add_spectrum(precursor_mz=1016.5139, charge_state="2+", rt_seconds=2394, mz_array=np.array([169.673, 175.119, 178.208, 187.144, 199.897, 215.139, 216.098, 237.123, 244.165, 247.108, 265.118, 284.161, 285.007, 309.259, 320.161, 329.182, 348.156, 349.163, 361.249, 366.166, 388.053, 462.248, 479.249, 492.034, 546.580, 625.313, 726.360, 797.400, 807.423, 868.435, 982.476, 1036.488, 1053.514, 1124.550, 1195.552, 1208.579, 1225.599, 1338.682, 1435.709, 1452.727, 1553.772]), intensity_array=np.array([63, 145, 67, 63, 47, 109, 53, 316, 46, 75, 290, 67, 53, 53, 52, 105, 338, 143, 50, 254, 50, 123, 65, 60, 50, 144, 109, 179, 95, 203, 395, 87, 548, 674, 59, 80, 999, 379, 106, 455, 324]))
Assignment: TYTLTNLTAANAATYIC(pam)R, 0.90
Chemical formula: C88H142N24O29S | Calculated mass: 2031.0095 Da | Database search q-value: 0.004 | Source protein: PKD domain containing protein (Fjoh_0604, A5FMD4) | Position in protein: 502-519 | Organism: Flavobacterium johnsoniae | Order taken from the database: T1-Y2
Fragment annotation: y11 1225.599; y10 1124.550; y9 1053.514; y13 1452.727; y8 982.476; y12 1338.682; b3-18 348.156; y14 1553.772; a2 237.123; b2 265.118; b3 366.166; y7 868.435; y6 797.400; y1 175.119; y4 625.313; y2 349.163; y3 462.248; y5 726.360; int. TL 215.139; y13-17 1435.709; int. LTN 329.182; b7 807.423; y9-17 1036.488; y11-17 1208.579; b2-18 247.108; b4 479.249; int. TL-28 187.144; int. TN 216.098

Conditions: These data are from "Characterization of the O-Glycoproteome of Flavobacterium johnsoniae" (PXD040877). The analysed material came from Flavobacterium johnsoniae UW101. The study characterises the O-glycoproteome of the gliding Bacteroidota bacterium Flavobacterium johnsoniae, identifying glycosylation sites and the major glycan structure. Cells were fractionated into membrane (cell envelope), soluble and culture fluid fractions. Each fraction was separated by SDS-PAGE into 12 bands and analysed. Conditions of this sample: strain: UW101; extract: SDS-PAGE gel bands, trypsin digest. The protein sample was treated with trypsin for digestion. Measurements were performed with Orbitrap Fusion Lumos as the instrument.